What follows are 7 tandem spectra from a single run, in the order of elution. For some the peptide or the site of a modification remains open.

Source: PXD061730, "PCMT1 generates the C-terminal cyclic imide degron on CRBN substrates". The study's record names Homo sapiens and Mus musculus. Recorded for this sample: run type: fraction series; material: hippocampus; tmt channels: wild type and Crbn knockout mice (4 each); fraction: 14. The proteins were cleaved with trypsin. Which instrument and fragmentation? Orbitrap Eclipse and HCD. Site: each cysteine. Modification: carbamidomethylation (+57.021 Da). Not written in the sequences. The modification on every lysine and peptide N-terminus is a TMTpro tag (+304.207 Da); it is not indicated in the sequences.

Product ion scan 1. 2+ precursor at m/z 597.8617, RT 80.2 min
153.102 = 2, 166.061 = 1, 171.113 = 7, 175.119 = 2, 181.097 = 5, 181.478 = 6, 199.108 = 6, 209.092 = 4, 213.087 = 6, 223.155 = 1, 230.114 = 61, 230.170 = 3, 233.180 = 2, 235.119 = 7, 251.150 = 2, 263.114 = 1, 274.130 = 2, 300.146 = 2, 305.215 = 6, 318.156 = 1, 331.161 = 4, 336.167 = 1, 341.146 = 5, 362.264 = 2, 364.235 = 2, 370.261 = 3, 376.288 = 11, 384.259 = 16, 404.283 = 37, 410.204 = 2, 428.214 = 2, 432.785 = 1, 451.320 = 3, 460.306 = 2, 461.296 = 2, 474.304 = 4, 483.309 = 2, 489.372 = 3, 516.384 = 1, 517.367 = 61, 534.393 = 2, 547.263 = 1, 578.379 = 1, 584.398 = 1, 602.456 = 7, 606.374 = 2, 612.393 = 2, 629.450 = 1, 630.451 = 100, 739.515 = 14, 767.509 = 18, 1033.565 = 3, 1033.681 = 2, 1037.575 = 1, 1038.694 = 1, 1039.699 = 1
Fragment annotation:
| m/z | ion |
|---|---|
| 230.114 | y2 +PN |
| 331.161 | y3 +T |
| 428.214 | y4 +P |
| 404.283 | b1 +V |
| 517.367 | b2 +I |
| 630.451 | b3 +L |
| 767.509 | b4 +H |
| 384.259 | b4(2+) |
| 432.785 | b5(2+) +P |
| 483.309 | b6(2+) +T |
| 213.087 | y2-NH3 |
| 410.204 | y4-H2O |
| 547.263 | y5-H2O |
| 474.304 | b6-H2O(2+) |
| 376.288 | a1 |
| 489.372 | a2 |
| 602.456 | a3 |
| 739.515 | a4 |
| 171.113 | int. PT-CO |
| 181.097 | int. PT-H2O |
| 199.108 | int. PT |
| 223.155 | int. LH-CO |
| 235.119 | int. HP |
| 251.150 | int. LH |
| 318.156 | int. HPT-H2O |
| 336.167 | int. HPT |
| 364.235 | int. ILH |
| 305.215 | cleaved tag |
Best match: VILHPTPN, 0.98

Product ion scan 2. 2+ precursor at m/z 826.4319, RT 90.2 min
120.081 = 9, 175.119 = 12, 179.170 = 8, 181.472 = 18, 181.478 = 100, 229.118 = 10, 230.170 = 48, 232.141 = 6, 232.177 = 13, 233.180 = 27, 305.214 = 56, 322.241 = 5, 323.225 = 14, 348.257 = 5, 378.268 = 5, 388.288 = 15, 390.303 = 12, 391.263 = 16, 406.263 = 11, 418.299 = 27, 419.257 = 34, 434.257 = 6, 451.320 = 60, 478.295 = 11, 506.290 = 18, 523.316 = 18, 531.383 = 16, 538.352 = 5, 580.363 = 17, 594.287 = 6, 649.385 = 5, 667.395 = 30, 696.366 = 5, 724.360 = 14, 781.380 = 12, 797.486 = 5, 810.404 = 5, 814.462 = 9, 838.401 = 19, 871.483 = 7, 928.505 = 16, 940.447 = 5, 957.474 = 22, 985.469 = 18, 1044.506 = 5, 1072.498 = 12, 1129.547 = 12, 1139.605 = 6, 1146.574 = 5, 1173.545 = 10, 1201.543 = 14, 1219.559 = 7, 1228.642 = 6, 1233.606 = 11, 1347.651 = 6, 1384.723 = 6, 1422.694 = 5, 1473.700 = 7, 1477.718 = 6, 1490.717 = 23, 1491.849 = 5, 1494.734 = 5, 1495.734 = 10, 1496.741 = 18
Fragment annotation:
| m/z | ion |
|---|---|
| 451.320 | y1 +K |
| 580.363 | y2 +E |
| 667.395 | y3 +S |
| 814.462 | y4 +F |
| 871.483 | y5 +G |
| 928.505 | y6 +G |
| 1146.574 | y7 +W(+31.99) |
| 1233.606 | y8 +S |
| 419.257 | b1 +N |
| 506.290 | b2 +S |
| 724.360 | b3 +W(+31.99) |
| 781.380 | b4 +G |
| 838.401 | b5 +G |
| 985.469 | b6 +F |
| 1072.498 | b7 +S |
| 1201.543 | b8 +E |
| 649.385 | y3-H2O |
| 1129.547 | y7-NH3 |
| 391.263 | a1 |
| 478.295 | a2 |
| 696.366 | a3 |
| 810.404 | a5 |
| 957.474 | a6 |
| 1044.506 | a7 |
| 1173.545 | a8 |
| 120.081 | F immonium |
| 305.214 | cleaved tag |
Best match: NSW(+31.99)GGFSEK, 0.90

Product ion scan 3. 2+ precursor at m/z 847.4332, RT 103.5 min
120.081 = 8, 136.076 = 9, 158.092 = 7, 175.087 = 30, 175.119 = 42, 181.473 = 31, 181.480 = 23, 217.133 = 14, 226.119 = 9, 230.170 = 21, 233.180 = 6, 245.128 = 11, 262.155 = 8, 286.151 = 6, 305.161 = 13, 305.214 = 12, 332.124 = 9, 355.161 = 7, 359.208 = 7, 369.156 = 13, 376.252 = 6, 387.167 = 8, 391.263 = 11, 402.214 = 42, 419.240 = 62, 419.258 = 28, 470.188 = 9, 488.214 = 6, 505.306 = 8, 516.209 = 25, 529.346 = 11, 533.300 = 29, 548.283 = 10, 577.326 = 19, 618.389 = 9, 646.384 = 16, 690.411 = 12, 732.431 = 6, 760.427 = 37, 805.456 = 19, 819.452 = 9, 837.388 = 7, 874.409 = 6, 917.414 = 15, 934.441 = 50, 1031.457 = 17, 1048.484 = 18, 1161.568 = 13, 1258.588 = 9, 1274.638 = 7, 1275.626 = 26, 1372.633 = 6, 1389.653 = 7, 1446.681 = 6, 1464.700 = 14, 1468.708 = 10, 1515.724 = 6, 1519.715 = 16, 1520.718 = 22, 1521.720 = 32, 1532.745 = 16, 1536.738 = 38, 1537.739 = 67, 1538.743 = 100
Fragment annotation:
| m/z | ion |
|---|---|
| 175.119 | y1 +R |
| 419.240 | y3 +PF |
| 548.283 | y4 +E |
| 837.388 | y6 +SW(+15.99) |
| 934.441 | y7 +P |
| 1048.484 | y8 +N |
| 1161.568 | y9 +L |
| 419.258 | b1 +N |
| 533.300 | b2 +N |
| 646.384 | b3 +L |
| 760.427 | b4 +N |
| 1275.626 | b8 |
| 158.092 | y1-NH3 |
| 305.161 | y2-NH3 |
| 402.214 | y3-NH3 |
| 917.414 | y7-NH3 |
| 1031.457 | y8-NH3 |
| 391.263 | a1 |
| 505.306 | a2 |
| 618.389 | a3 |
| 732.431 | a4 |
| 217.133 | int. PF-CO |
| 245.128 | int. PF |
| 332.124 | int. W(+15.99)E |
| 369.156 | int. PSW(+15.99)-H2O |
| 387.167 | int. PSW(+15.99) |
| 516.209 | int. PSW(+15.99)E |
| 120.081 | F immonium |
| 305.214 | cleaved tag |
Best match: NNLNPSW(+15.99)EPFR, 0.70

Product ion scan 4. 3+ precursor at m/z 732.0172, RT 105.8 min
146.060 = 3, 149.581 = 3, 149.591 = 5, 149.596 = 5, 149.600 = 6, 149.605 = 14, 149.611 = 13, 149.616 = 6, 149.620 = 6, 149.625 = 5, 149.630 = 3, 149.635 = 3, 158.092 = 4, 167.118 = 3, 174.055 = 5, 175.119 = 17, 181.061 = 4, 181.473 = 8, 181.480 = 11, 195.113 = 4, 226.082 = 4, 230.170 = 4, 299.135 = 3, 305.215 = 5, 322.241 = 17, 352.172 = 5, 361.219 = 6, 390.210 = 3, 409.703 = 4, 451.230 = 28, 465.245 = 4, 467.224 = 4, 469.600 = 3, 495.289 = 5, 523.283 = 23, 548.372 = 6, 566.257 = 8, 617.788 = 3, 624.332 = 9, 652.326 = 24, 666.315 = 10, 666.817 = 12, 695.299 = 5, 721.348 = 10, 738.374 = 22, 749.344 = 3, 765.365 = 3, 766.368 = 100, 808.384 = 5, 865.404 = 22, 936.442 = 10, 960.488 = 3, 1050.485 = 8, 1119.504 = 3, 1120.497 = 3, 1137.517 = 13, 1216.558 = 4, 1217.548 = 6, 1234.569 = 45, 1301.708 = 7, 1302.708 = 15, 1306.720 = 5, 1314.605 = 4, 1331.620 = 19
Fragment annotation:
| m/z | ion |
|---|---|
| 175.119 | y1 +R |
| 451.230 | y3 +FE |
| 566.257 | y4 +D |
| 695.299 | y5 +E |
| 808.384 | y6 +L |
| 865.404 | y7 +G |
| 936.442 | y8 +A |
| 1050.485 | y9 +N |
| 1137.517 | y10 +S |
| 1234.569 | y11 +P |
| 617.788 | y11(2+) |
| 1331.620 | y12 +P |
| 666.315 | y12(2+) |
| 523.283 | b1 +W(+31.99) |
| 652.326 | b2 +E |
| 766.368 | b3 +N |
| 158.092 | y1-NH3 |
| 1119.504 | y10-H2O |
| 1120.497 | y10-NH3 |
| 1216.558 | y11-H2O |
| 1217.548 | y11-NH3 |
| 1314.605 | y12-NH3 |
| 749.344 | b3-NH3 |
| 495.289 | a1 |
| 624.332 | a2 |
| 738.374 | a3 |
| 167.118 | int. PP-CO |
| 195.113 | int. PP |
| 299.135 | int. PSN |
| 467.224 | int. PPSNA |
| 305.215 | cleaved tag |
| 666.817 | y12(2+) isotope |
Best match: W(+31.99)ENPPPSNAGLEDFER, 0.90
Protein's organism: Mus musculus

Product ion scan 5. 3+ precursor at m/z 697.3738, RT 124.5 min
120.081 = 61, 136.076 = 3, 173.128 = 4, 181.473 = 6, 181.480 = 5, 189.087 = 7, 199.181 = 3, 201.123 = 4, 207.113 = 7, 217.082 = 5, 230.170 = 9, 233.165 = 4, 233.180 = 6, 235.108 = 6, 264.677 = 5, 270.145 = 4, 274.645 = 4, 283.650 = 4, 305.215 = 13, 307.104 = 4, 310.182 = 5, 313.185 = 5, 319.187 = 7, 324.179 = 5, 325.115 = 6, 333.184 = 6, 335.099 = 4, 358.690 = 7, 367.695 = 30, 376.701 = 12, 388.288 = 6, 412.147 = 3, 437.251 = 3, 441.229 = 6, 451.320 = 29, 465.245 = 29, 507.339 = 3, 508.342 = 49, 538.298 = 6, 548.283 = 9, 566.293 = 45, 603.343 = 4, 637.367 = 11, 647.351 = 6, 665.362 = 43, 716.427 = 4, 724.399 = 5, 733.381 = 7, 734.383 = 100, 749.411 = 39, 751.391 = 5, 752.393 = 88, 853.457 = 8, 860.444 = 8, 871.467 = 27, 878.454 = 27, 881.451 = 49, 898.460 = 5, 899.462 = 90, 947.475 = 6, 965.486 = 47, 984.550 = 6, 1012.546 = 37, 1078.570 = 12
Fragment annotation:
| m/z | ion |
|---|---|
| 451.320 | y1 +K |
| 508.342 | y2 +G |
| 749.411 | y5 +DGS(-18.01) |
| 878.454 | y6 +E |
| 965.486 | y7 +S |
| 1078.570 | y8 +L |
| 465.245 | b1 +C |
| 566.293 | b2 +T |
| 665.362 | b3 +V |
| 752.393 | b4 +S |
| 899.462 | b5 +F |
| 1012.546 | b6 +L |
| 860.444 | y6-H2O |
| 947.475 | y7-H2O |
| 548.283 | b2-H2O |
| 647.351 | b3-H2O |
| 734.383 | b4-H2O |
| 881.451 | b5-H2O |
| 437.251 | a1 |
| 538.298 | a2 |
| 637.367 | a3 |
| 724.399 | a4 |
| 871.467 | a5 |
| 984.550 | a6 |
| 173.128 | int. TV-CO |
| 189.087 | int. SE-CO |
| 201.123 | int. TV |
| 207.113 | int. SF-CO |
| 217.082 | int. SE |
| 235.108 | int. SF |
| 120.081 | F immonium |
| 305.215 | cleaved tag |
Best match: CTVSFLLSEDGS(-18.01)GK, 0.45; alternatively CTVSFLLSED(-18.01)GSGK, 0.40
Localization is not certain.
Protein's organism: Mus musculus

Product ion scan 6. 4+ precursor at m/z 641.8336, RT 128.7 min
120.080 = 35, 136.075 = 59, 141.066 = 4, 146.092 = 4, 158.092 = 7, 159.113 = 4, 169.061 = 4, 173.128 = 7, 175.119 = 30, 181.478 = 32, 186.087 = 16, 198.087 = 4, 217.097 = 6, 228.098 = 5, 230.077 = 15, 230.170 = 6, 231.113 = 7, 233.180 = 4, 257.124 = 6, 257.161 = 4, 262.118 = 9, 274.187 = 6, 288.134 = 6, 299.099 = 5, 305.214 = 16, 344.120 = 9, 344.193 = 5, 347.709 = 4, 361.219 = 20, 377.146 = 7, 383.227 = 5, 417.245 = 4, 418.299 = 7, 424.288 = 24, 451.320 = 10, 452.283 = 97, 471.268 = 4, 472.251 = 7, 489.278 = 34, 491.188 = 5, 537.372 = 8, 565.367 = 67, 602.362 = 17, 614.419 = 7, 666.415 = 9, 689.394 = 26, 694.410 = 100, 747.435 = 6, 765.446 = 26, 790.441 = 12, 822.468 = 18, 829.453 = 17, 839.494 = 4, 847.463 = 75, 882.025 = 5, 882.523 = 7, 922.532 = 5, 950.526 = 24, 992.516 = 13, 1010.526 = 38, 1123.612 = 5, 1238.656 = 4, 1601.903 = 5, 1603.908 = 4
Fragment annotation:
| m/z | ion |
|---|---|
| 175.119 | y1 +R |
| 274.187 | y2 +V |
| 361.219 | y3 +S |
| 489.278 | y4 +Q |
| 602.362 | y5 +I |
| 689.394 | y6 +S |
| 790.441 | y7 +T |
| 847.463 | y8 +G |
| 1010.526 | y9 +Y |
| 1123.612 | y10 +L |
| 452.283 | b1 +F |
| 565.367 | b2 +I |
| 694.410 | b3 +E |
| 765.446 | b4 +A |
| 822.468 | b5 +G |
| 950.526 | b6 +Q |
| 158.092 | y1-NH3 |
| 257.161 | y2-NH3 |
| 344.193 | y3-NH3 |
| 471.268 | y4-H2O |
| 472.251 | y4-NH3 |
| 829.453 | y8-H2O |
| 992.516 | y9-H2O |
| 747.435 | b4-H2O |
| 424.288 | a1 |
| 537.372 | a2 |
| 666.415 | a3 |
| 922.532 | a6 |
| 186.087 | int. GQ |
| 230.077 | int. ND |
| 257.124 | int. AGQ |
| 262.118 | int. FN |
| 344.120 | int. NDN |
| 377.146 | int. FND |
| 491.188 | int. FNDN |
| 120.080 | F immonium |
| 136.075 | Y immonium |
| 305.214 | cleaved tag |
Best match: FIEAGQFNDNLYGTSIQSVR selected as M+1, 0.99

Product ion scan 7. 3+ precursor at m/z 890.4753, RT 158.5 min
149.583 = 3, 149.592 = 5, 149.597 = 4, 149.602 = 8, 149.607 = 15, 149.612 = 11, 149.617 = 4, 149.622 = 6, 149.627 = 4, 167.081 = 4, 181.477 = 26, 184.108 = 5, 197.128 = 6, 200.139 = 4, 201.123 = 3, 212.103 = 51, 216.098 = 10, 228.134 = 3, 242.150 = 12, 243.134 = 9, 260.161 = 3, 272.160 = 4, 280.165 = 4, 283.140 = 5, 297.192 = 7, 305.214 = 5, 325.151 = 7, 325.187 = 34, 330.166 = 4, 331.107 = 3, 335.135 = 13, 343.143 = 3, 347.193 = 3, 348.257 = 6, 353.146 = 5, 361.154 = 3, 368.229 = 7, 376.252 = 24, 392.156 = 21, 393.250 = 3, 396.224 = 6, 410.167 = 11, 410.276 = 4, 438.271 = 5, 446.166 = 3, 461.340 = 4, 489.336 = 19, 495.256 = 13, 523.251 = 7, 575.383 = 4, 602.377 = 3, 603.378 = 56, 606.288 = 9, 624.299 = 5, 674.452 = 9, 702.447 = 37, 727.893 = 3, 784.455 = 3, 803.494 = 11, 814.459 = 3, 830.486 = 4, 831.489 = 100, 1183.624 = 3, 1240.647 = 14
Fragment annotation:
| m/z | ion |
|---|---|
| 260.161 | y2 +QL |
| 347.193 | y3 +S |
| 784.455 | y7 |
| 376.252 | b1 +A |
| 489.336 | b2 +L |
| 603.378 | b3 +N |
| 702.447 | b4 +V |
| 831.489 | b5 +E |
| 1183.624 | b9 |
| 1240.647 | b10 +G |
| 242.150 | y2-H2O |
| 243.134 | y2-NH3 |
| 330.166 | y3-NH3 |
| 814.459 | b5-NH3 |
| 348.257 | a1 |
| 461.340 | a2 |
| 575.383 | a3 |
| 674.452 | a4 |
| 803.494 | a5 |
| 184.108 | int. PN-CO |
| 200.139 | int. LN-CO |
| 201.123 | int. SL |
| 212.103 | int. PN |
| 216.098 | int. SQ |
| 228.134 | int. LN |
| 272.160 | int. TGL |
| 283.140 | int. APN |
| 325.187 | int. PNI |
| 343.143 | int. CSL-H2O |
| 353.146 | int. PD(-18.01)GT |
| 361.154 | int. CSL |
| 396.224 | int. LAPN |
| 410.167 | int. PD(-18.01)GTG |
| 438.271 | int. PNIL |
| 523.251 | int. PD(-18.01)GTGL |
| 305.214 | cleaved tag |
Best match: ALNVEPD(-18.01)GTGLTCSLAPNILSQL, 0.40